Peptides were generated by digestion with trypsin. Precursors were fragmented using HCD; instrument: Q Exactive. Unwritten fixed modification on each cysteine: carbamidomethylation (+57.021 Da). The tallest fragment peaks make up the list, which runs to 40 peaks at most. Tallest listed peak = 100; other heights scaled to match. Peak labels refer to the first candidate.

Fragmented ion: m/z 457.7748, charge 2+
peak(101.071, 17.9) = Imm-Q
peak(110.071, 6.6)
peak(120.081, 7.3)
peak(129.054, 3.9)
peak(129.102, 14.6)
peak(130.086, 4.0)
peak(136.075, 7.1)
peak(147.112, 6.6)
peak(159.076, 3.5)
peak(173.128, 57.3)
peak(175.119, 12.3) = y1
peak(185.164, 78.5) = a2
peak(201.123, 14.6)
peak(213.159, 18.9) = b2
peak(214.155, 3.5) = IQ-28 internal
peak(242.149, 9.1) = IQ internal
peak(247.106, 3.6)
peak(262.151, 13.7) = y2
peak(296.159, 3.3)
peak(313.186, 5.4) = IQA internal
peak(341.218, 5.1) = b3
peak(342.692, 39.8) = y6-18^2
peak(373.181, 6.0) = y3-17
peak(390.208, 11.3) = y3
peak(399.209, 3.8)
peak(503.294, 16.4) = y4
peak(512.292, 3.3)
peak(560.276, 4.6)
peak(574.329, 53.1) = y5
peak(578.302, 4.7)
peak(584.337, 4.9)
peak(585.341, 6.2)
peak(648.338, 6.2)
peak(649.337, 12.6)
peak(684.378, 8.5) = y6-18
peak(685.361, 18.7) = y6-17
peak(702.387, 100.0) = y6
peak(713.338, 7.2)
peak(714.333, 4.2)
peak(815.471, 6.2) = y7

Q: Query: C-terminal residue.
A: Residue: arginine (R).

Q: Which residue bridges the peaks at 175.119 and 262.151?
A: Gap of 87.032 observed, consistent with residue mass 87.032 for serine (S).

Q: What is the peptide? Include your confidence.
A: VIQALQSR
Confidence: 99%

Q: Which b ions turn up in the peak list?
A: b2 and b3.